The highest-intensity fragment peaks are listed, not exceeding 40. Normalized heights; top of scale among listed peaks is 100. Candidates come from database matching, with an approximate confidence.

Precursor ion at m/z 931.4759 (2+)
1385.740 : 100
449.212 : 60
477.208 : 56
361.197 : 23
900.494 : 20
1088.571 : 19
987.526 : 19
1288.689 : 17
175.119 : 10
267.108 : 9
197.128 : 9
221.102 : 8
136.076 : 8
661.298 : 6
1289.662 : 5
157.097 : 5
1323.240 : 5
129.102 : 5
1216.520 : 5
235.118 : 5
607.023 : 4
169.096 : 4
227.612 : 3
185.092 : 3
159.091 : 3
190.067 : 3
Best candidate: (-17.03)-QVEHPSLTSPLTVEWR
How sure: high
Close rivals: nothing close
Modifications: cyclisation to pyroglutamate on the N-terminus
Chemical formula: C84H128N22O26
Calculated monoisotopic mass: 1860.9370 Da
Mass error: +0.1 ppm
Precursor neutral mass: 1860.937 Da
Residues the ladder does not order: Q1-H4, P10-E14
Matched peaks:
int PS-CO	157.10
imm(W)	159.09
y1	175.12
int PS	185.09
int HP	235.12
int EH	267.11
y2	361.20
a4	449.21
b4	477.21
b6	661.30
y7	900.49
y8	987.53
y9	1088.57
y11	1288.69
y12	1385.74

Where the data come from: Sampled organism(s): Homo sapiens. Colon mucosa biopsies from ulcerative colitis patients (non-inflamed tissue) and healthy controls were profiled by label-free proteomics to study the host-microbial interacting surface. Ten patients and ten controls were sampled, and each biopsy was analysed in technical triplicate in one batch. Conditions of this sample: material: colon mucosa biopsy (sigmoid); clinical group: ulcerative colitis (non-inflamed tissue); method: nanoLC C18, Q Exactive Plus, positive DDA, label-free. Ions fragmented via HCD.